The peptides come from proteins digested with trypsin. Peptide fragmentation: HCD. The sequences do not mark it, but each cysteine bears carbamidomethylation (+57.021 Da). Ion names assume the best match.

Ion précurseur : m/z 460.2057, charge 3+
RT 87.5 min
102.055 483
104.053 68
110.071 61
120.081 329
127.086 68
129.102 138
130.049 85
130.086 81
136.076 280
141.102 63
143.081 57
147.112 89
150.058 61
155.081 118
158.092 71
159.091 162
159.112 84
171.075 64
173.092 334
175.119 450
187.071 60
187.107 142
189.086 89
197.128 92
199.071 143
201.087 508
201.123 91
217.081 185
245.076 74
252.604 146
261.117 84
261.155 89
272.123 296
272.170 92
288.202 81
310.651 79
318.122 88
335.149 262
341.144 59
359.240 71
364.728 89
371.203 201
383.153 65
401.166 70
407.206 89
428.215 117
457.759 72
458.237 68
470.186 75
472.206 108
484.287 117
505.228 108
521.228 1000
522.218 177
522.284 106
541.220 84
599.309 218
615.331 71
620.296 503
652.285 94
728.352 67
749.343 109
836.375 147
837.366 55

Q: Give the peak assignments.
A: Imm-E = 102.055; internal AA = 143.081; y1-NH3 = 158.092; Imm-W = 159.091; a2 = 173.092; y1 = 175.119; internal SE-CO = 189.086; internal SE-H2O = 199.071; b2 = 201.087; internal SE = 217.081; y3-NH3++ = 252.604; y3++ = 261.117; b3 = 272.123; y4++ = 310.651; y2-NH3 = 318.122; y2 = 335.149; b4-H2O = 383.153; b4 = 401.166; b5 = 472.206; y3 = 521.228; y4 = 620.296; y5 = 749.343; y6 = 836.375

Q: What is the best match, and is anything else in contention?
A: AEAEAASEVWCR - 0.99

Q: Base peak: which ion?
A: The annotation at m/z 521.228 is y3, which stands for the last 3 residues (WCR), charge 1+.

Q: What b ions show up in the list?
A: b2, b3, b4 and b5.

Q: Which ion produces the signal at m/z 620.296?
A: You are looking at y4 at m/z 620.296, which corresponds to the last 4 residues (VWCR), charge 1+.